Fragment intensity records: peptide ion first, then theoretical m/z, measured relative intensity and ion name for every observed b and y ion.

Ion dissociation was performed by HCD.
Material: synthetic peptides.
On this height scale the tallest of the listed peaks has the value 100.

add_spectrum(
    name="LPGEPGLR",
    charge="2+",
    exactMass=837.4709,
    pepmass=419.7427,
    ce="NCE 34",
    peak_list=[
    (175.1190,13,"y1+"),
    (211.1441,6,"b2+"),
    (221.6423,2,"y4++"),
    (268.1656,3,"b3+"),
    (288.2030,1,"y2+"),
    (345.2245,2,"y3+"),
    (363.2007,100,"y7++"),
    (397.2082,3,"b4+"),
    (442.2773,64,"y4+"),
    (551.2824,1,"b6+"),
    (571.3198,9,"y5+"),
    (628.3413,61,"y6+"),
    (725.3940,28,"y7+")
]
)

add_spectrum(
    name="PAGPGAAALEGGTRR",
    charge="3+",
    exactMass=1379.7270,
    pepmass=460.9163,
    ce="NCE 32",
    peak_list=[
    (169.0972,19,"b2+"),
    (175.1190,8,"y1+"),
    (226.1186,13,"b3+"),
    (273.6590,5,"y5++"),
    (380.1928,2,"b5+"),
    (394.7223,3,"y7++"),
    (430.2408,2,"y8++"),
    (465.7594,7,"y9++"),
    (501.2780,6,"y10++"),
    (529.7887,16,"y11++"),
    (546.3107,5,"y5+"),
    (578.3151,29,"y12++"),
    (593.3042,2,"b8+"),
    (606.8258,100,"y13++"),
    (642.3444,81,"y14++")
]
)

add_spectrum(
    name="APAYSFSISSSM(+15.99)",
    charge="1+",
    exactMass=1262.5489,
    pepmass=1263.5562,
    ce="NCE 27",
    peak_list=[
    (169.0972,19,"b2+"),
    (253.0853,25,"y2+"),
    (340.1173,17,"y3+"),
    (403.1976,46,"b4+"),
    (427.1493,57,"y4+"),
    (490.2296,40,"b5+"),
    (540.2334,29,"y5+"),
    (627.2654,39,"y6+"),
    (637.2980,63,"b6+"),
    (724.3301,99,"b7+"),
    (774.3339,41,"y7+"),
    (837.4141,100,"b8+"),
    (861.3658,37,"y8+"),
    (924.4462,46,"b9+"),
    (1024.4292,13,"y9+"),
    (1192.5190,18,"y11+")
]
)

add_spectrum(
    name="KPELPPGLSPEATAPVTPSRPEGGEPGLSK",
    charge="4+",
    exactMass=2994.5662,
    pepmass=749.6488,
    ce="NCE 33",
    peak_list=[
    (147.1128,6,"y1+"),
    (226.1550,2,"b2+"),
    (234.1448,13,"y2+"),
    (347.2289,2,"y3+"),
    (355.1976,3,"b3+"),
    (460.2660,3,"b9++"),
    (468.2816,3,"b4+"),
    (501.3031,25,"y5+"),
    (536.6178,9,"y16+++"),
    (560.2968,2,"y17+++"),
    (573.3137,4,"b11++"),
    (608.8323,2,"b12++"),
    (655.8386,17,"y13++"),
    (659.3561,3,"b13++"),
    (687.3672,11,"y7+"),
    (693.0235,8,"y21+++"),
    (694.8746,3,"b14++"),
    (706.3624,24,"y14++"),
    (744.3887,6,"y8+"),
    (755.8966,9,"y15++"),
    (789.4166,2,"b24+++"),
    (804.4230,100,"y16++"),
    (832.4307,1,"b25+++"),
    (839.9416,14,"y17++"),
    (890.4654,12,"y18++"),
    (919.5247,30,"b9+"),
    (925.9839,11,"y19++"),
    (970.4840,4,"y10+"),
    (990.5052,7,"y20++"),
    (1039.0316,6,"y21++"),
    (1310.6699,6,"y13+"),
    (1388.7421,3,"b14+"),
    (1411.7175,2,"y14+"),
    (1607.8387,3,"y16+")
]
)

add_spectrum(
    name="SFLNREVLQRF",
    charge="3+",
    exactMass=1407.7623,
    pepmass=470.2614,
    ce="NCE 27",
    peak_list=[
    (166.0863,2,"y1+"),
    (235.1077,7,"b2+"),
    (282.1686,1,"y4++"),
    (309.6715,1,"b5++"),
    (322.1874,1,"y2+"),
    (348.1918,1,"b3+"),
    (374.1928,1,"b6++"),
    (423.7271,1,"b7++"),
    (450.2459,4,"y3+"),
    (474.2747,1,"y7++"),
    (531.2961,20,"y8++"),
    (563.3300,7,"y4+"),
    (587.8382,100,"y9++"),
    (618.3358,1,"b5+"),
    (622.3489,1,"b10++"),
    (661.3724,8,"y10++"),
    (662.3984,3,"y5+"),
    (747.3784,2,"b6+"),
    (791.4410,1,"y6+"),
    (846.4468,1,"b7+")
]
)